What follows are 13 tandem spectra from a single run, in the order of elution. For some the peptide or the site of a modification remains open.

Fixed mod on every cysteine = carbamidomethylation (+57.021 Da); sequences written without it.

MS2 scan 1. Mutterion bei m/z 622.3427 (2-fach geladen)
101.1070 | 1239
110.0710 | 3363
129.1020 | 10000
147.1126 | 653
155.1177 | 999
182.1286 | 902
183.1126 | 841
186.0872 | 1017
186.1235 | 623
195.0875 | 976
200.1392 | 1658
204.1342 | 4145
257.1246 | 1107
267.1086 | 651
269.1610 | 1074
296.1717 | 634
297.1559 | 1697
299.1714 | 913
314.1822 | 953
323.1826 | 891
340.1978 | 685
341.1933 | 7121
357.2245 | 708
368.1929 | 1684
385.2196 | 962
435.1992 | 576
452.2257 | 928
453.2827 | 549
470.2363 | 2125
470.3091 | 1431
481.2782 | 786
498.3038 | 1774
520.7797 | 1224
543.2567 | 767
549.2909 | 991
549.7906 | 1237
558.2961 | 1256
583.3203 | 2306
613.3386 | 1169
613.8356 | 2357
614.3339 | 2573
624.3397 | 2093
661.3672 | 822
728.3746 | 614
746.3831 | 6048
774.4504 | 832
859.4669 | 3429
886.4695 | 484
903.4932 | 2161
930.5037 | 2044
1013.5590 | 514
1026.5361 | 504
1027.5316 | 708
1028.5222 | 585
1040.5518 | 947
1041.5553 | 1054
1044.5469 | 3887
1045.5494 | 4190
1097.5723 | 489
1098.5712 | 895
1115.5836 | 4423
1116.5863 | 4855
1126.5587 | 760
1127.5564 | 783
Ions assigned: 147.1126: y1+; 204.1342: y2+; 341.1933: y3+; 470.2363: y4+; 583.3203: y5+; 746.3831: y6+; 859.4669: y7+; 930.5037: y8+; 1044.5469: y9+; 1115.5836: y10+; 558.2961: y10++; 200.1392: b2+; 314.1822: b3+; 385.2196: b4+; 498.3038: b5+; 661.3672: b6+; 774.4504: b7+; 903.4932: b8+; 1040.5518: b9+; 520.7797: b9++; 1097.5723: b10+; 549.2909: b10++; 129.1020: y1-H2O+; 186.1235: y2-H2O+; 323.1826: y3-H2O+; 452.2257: y4-H2O+; 728.3746: y6-H2O+; 1026.5361: y9-H2O+; 182.1286: b2-H2O+; 183.1126: b2-NH3+; 296.1717: b3-H2O+; 297.1559: b3-NH3+; 368.1929: b4-NH3+; 481.2782: b5-NH3+; 886.4695: b8-NH3+; 101.1070: a1+; 357.2245: a4+; 470.3091: a5+; 613.3386: p-H2O++; 613.8356: p-NH3++; 186.0872: AN internal; 195.0875: HG internal; 257.1246: ANA internal; 267.1086: EH internal; 299.1714: NAI internal; 543.2567: YLEH internal; 110.0710: imm H; 549.7906: b10++ 13C; 614.3339: p-NH3++ 13C; 1041.5553: b9+ 13C; 1045.5494: y9+ 13C; 1116.5863: y10+ 13C
Best match: KANAIYLEHGK [highly likely]
Molecular formula: C56H90N16O16; Explained intensity: 91%; Neutral mass: 1242.671 Da

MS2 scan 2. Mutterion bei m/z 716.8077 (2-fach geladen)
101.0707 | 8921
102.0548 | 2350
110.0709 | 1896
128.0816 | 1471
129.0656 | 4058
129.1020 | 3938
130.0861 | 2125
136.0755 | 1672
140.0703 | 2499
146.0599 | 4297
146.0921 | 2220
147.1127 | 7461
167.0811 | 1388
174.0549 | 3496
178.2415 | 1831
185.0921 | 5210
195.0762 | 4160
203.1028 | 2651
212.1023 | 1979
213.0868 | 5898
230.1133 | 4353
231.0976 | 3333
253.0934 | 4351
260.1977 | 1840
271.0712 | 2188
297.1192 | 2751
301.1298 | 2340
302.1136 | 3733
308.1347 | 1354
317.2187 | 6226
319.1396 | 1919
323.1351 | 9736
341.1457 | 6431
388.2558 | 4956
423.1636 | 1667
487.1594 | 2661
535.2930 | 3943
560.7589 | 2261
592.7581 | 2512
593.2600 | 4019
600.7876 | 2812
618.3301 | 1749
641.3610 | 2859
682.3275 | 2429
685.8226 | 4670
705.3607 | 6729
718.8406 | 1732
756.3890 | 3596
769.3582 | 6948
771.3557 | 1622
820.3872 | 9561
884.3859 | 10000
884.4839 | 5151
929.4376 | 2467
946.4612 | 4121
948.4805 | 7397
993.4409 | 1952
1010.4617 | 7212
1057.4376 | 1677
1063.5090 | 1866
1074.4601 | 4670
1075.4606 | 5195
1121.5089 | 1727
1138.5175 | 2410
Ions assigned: -
Best match: not identified
Neutral mass: 1431.601 Da

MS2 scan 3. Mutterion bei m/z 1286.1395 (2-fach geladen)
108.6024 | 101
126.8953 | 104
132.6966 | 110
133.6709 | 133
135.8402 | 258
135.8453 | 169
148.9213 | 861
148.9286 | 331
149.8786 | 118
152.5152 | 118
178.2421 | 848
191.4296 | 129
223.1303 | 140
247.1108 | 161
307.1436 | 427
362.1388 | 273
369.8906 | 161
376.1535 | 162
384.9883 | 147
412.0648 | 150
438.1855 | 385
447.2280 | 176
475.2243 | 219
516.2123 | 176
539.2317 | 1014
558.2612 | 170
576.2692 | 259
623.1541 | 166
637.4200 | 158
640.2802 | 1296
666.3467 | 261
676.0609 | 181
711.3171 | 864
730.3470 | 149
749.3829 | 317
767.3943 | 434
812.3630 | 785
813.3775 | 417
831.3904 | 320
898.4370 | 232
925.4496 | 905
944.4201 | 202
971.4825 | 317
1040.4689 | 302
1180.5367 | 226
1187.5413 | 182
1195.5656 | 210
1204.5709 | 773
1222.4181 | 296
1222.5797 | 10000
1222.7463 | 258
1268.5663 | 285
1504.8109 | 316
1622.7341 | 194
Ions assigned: -
Best match: unknown
Neutral mass: 2570.264 Da

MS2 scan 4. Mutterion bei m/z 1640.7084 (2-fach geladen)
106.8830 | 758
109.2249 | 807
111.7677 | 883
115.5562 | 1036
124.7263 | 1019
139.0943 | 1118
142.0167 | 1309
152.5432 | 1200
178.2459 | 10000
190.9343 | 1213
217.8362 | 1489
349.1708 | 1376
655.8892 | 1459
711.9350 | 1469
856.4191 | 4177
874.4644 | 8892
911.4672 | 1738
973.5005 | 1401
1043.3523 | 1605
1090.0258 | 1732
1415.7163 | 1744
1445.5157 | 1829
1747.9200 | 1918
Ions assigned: -
Best match: unknown
Neutral mass: 3279.402 Da

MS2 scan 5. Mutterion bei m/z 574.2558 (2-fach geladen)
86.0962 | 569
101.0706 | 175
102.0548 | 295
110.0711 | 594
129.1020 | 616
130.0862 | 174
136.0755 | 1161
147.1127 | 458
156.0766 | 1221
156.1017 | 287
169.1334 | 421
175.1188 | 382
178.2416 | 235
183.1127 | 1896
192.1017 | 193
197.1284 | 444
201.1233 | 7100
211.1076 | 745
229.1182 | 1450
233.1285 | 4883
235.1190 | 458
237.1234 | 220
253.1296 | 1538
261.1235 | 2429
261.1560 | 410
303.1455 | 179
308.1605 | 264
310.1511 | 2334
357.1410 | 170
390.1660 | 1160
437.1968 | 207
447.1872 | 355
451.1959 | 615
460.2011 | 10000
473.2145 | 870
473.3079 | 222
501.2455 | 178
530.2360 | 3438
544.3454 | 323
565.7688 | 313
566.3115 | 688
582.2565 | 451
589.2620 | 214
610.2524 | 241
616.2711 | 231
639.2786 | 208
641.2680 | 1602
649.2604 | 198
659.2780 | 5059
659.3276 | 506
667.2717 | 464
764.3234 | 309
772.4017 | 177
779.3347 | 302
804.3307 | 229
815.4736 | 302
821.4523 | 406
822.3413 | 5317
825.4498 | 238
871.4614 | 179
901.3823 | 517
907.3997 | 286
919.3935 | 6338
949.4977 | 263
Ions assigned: -
Best match: no reliable match
Neutral mass: 1146.497 Da

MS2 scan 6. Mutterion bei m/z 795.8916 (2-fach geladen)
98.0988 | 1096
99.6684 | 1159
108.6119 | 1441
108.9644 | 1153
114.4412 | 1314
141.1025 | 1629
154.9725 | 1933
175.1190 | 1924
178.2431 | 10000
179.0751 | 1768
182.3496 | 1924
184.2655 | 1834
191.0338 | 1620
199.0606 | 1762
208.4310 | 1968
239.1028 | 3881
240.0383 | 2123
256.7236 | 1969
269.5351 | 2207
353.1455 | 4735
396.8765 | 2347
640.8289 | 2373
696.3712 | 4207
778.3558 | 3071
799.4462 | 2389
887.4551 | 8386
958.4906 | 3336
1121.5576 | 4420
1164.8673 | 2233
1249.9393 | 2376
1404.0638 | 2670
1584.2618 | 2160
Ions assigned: -
Best match: no reliable match
Neutral mass: 1589.769 Da

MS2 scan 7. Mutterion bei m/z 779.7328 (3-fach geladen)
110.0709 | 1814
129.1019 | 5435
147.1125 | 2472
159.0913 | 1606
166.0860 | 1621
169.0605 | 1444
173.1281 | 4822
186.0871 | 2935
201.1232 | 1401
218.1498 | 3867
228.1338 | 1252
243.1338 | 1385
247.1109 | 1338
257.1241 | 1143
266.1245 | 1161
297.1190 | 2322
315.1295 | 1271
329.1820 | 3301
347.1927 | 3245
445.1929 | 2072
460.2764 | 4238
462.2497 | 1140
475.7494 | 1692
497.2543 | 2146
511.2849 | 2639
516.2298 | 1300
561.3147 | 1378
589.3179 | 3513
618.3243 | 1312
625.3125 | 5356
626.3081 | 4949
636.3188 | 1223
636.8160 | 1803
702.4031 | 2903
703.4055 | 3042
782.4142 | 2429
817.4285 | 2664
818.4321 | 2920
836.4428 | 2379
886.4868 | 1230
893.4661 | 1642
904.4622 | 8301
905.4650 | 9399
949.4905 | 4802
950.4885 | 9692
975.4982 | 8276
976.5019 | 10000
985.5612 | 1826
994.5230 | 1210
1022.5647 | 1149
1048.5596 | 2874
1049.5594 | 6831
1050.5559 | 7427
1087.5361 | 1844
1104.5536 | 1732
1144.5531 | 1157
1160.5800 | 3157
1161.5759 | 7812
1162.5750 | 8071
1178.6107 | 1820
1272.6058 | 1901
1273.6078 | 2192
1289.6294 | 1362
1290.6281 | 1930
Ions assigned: -
Best match: unassigned
Neutral mass: 2336.177 Da
Seems to contain ions of: VM[Oxidation]IHQPLGGVQGQASDIEIEAK, 3+, precursor 779.40. Ions: 147.1125: y1+; 218.1498: y2+; 247.1109: b2+; 347.1927: y3+; 460.2764: y4+; 497.2543: b4+; 589.3179: y5+; 625.3125: b5+; 702.4031: y6+; 817.4285: y7+; 904.4622: y8+; 949.4905: b9+; 975.4982: y9+; 1048.5596: b10+; 1160.5800: y11+

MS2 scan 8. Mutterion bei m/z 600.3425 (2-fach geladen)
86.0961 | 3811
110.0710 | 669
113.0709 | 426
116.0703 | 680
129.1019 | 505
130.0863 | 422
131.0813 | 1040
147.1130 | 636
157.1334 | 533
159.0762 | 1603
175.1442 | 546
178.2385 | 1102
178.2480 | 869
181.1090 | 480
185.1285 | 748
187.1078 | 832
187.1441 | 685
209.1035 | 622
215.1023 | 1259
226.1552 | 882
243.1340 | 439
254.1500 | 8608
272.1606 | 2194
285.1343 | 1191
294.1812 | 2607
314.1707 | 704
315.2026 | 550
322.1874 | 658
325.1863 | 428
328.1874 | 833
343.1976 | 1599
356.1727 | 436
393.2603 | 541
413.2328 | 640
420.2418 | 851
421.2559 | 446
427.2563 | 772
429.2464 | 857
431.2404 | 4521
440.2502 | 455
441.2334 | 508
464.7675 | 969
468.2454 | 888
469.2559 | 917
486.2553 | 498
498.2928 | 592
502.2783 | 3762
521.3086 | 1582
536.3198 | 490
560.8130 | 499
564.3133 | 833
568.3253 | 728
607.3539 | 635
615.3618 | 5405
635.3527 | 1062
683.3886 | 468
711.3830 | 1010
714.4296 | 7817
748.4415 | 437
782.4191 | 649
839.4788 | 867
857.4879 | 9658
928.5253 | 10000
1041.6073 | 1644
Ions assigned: -
Best match: no confident match
Neutral mass: 1198.670 Da

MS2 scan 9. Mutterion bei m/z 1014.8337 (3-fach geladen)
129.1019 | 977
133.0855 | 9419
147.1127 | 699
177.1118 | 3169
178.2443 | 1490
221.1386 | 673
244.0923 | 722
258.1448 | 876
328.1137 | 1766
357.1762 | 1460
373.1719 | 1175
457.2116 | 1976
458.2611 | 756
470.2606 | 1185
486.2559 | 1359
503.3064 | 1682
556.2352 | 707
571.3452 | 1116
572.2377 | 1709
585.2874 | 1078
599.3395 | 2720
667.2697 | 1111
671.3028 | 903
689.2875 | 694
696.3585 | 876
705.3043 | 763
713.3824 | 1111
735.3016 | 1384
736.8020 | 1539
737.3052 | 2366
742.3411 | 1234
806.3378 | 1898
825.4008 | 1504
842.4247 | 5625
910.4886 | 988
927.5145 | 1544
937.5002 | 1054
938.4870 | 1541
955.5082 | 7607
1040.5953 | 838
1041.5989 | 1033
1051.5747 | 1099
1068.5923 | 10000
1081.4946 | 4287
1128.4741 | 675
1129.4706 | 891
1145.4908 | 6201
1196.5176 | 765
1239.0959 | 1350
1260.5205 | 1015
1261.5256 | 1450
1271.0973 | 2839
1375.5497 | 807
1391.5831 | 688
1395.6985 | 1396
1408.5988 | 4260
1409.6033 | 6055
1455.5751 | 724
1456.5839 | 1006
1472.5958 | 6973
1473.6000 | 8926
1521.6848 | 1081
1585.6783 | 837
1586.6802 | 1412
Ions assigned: -
Best match: none found
Neutral mass: 3041.479 Da

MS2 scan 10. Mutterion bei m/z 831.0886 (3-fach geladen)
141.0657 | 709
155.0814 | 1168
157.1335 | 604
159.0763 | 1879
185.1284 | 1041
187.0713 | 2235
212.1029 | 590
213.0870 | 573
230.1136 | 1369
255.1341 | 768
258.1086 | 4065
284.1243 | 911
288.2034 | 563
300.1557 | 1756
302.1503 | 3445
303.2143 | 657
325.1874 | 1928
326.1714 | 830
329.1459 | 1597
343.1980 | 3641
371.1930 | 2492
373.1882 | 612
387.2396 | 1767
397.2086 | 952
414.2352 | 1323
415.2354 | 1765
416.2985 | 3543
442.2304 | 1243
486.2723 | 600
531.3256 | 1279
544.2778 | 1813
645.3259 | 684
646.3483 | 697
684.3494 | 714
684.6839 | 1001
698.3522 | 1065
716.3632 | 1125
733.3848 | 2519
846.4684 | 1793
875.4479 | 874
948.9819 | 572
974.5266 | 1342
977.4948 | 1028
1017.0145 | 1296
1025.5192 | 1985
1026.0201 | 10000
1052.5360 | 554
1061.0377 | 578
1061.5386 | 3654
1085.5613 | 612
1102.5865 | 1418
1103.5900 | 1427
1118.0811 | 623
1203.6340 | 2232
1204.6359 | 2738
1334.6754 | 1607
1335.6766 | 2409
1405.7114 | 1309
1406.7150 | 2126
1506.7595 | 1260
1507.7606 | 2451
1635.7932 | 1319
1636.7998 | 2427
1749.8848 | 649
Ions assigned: -
Best match: none found
Neutral mass: 2490.244 Da

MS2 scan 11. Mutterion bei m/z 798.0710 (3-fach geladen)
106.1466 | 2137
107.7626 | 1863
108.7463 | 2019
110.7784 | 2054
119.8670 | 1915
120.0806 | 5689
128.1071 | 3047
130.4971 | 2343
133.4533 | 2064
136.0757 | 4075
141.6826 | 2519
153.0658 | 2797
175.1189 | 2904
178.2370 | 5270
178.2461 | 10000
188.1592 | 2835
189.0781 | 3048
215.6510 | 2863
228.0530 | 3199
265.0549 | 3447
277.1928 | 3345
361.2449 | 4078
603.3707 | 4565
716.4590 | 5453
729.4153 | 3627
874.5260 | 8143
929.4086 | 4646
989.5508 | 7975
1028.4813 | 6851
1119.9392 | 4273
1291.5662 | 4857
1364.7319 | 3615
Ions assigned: 361.2449: y3+; 603.3707: y5+; 716.4590: y6+; 874.5260: y8+; 989.5508: y9+; 1364.7319: y12+; 929.4086: b7+; 1028.4813: b8+; 120.0806: imm F; 136.0757: imm Y
Best match: MKEFETYVFDLDGTLLETLK [highly likely]
Molecular formula: C110H170N22O35S; Explained intensity: 43%; Neutral mass: 2391.191 Da

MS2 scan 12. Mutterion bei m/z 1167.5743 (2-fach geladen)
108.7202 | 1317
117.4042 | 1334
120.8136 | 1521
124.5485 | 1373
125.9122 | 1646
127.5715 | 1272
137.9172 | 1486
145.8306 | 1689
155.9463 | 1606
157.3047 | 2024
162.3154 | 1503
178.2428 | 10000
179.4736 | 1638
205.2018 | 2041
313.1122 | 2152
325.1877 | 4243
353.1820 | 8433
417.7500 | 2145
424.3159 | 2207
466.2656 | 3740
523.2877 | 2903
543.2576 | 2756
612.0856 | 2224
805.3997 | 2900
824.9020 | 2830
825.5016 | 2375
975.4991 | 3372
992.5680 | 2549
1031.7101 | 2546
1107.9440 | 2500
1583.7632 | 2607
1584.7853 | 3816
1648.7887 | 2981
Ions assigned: 805.3997: y7+; 975.4991: y9+; 1648.7887: y15+; 824.9020: y15++; 353.1820: b3+; 466.2656: b4+; 523.2877: b5+; 1584.7853: y15-CH4SO+; 325.1877: a3+; 543.2576: PLM[Oxidation]NA internal
Best match: [Gln->pyro-Glu]-QQILGYPLM[Oxidation]NAMGITAEEIDK [about even]; [Gln->pyro-Glu]-QQILGYPLMNAM[Oxidation]GITAEEIDK [about even]
Neutral mass: 2333.134 Da

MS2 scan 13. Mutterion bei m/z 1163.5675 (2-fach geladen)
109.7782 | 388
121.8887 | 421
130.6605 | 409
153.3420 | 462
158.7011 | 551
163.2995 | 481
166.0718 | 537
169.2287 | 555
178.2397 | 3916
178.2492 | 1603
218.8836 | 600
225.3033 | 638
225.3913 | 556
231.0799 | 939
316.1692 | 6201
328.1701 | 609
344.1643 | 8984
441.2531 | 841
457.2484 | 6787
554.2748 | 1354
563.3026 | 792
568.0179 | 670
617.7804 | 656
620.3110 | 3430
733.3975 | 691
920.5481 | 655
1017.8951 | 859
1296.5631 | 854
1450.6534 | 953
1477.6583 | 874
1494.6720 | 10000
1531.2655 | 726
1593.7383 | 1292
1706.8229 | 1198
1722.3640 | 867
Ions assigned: 554.2748: y4+; 1296.5631: y11+; 1494.6720: y13+; 1593.7383: y14+; 1706.8229: y15+; 231.0799: b2+; 344.1643: b3+; 457.2484: b4+; 620.3110: b5+; 733.3975: b6+; 316.1692: a3+
Best match: [Acetyl]-MGILYLVPTPVGNMEDMTFR [highly likely]
Molecular formula: C104H164N24O30S3; Explained intensity: 68%; Taxon: Prevotella intermedia; Neutral mass: 2325.120 Da

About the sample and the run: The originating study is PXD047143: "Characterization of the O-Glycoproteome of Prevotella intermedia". Sample source (organism): Prevotella intermedia ATCC 25611 = DSM 20706. Sample conditions: strain: ATCC 25611. Peptides were generated by digestion with trypsin. Spectra were acquired by HCD fragmentation; the instrument was Orbitrap Fusion Lumos.